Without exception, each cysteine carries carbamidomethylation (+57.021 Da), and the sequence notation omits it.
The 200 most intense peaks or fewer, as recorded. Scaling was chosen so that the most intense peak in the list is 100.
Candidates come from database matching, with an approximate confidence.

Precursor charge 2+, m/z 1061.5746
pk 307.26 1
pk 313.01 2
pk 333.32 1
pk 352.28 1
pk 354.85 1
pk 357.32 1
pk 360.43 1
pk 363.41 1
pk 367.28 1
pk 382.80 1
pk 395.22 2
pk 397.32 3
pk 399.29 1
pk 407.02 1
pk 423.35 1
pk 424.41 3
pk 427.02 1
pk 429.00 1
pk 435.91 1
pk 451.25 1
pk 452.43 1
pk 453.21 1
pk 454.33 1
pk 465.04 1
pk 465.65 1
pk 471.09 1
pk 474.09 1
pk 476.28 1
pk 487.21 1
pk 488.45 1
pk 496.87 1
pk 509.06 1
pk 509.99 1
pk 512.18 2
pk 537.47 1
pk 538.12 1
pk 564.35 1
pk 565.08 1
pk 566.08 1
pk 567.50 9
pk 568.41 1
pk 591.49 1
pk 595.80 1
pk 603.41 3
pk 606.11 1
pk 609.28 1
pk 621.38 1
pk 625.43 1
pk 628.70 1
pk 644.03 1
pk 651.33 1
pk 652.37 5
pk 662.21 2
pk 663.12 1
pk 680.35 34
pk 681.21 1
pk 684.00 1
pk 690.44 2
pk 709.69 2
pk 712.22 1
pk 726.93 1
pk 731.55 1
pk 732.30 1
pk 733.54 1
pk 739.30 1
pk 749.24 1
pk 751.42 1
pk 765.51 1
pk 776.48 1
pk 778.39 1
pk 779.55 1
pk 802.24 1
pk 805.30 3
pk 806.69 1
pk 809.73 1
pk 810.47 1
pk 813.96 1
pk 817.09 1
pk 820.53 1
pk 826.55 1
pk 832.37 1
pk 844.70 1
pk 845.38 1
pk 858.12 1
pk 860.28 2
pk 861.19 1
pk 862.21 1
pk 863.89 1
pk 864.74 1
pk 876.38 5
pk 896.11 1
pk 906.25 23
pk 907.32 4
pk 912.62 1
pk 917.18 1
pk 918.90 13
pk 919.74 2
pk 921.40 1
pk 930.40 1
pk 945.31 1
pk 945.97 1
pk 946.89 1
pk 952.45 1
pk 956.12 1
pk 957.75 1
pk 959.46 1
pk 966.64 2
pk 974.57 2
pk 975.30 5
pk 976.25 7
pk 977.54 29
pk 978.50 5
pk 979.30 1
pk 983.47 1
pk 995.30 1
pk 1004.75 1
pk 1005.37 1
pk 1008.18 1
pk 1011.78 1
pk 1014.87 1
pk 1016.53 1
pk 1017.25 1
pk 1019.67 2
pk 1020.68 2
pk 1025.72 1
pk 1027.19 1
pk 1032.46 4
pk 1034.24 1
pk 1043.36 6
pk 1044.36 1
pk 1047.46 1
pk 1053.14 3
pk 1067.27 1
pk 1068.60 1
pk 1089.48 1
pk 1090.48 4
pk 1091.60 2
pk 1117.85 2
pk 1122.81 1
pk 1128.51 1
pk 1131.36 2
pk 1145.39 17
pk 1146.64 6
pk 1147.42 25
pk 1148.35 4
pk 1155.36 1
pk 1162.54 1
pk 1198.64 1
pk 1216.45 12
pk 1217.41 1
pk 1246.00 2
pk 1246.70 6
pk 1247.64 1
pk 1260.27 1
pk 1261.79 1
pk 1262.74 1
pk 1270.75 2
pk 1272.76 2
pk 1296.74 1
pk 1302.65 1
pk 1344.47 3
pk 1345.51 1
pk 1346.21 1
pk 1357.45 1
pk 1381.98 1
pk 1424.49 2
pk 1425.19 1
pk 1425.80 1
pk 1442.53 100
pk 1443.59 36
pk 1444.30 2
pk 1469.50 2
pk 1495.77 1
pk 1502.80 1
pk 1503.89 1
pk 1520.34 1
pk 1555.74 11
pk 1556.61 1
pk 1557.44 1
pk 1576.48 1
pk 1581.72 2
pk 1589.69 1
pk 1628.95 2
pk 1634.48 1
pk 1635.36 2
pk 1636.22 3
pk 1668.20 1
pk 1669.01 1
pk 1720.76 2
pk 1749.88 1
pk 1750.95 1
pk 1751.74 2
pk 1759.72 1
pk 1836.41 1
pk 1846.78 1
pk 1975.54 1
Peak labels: 906.25 y7, 977.54 y8, 1090.48 y9, 1147.42 y10, 1246.70 y11, 1442.53 y13, 1555.74 y14, 918.90 y17 2+, 976.25 y18 2+, 567.50 b6, 876.38 b9, 975.30 b10, 1032.46 b11, 1145.39 b12, 1216.45 b13, 652.37 a7, 680.35 b7 or y5, 568.41 b6 isotope, 907.32 y7 isotope, 978.50 y8 isotope, 1091.60 y9 isotope, 1148.35 y10 isotope, 1217.41 b13 isotope, 1247.64 y11 isotope, 1443.59 y13 isotope, 1556.61 y14 isotope
Likeliest peptide: GIDPALLPVVGIAPEWMSEK
Estimated probability: 99%
Formula: C98H156N22O28S
Bonds covered: 9 of 19
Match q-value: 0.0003

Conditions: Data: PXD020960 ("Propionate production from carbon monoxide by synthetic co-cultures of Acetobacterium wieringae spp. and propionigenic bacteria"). Species in the dataset: Acetobacterium wieringae and Anaerotignum neopropionicum DSM 3847. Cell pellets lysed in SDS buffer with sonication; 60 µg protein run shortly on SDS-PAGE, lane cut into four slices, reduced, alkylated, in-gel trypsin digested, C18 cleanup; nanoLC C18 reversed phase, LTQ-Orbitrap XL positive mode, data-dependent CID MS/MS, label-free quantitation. Experimental condition: strain: Acetobacterium wieringae strain JM + Anaerotignum neopropionicum DSM 3847; material: cell pellet; treatment: carbon monoxide with 20 mM acetate; medium: basal medium with 1 mM formate, 0.1 g/L yeast extract, 20 mM acetate, CO/N2/CO2 (50:30:20) headspace; time: day 4; extract: SDS lysate, in-gel trypsin digest; fraction: gel slice 1. Protein cleavage by trypsin. Precursors were fragmented using CID. Fragment m/z values are accurate only to about 0.5.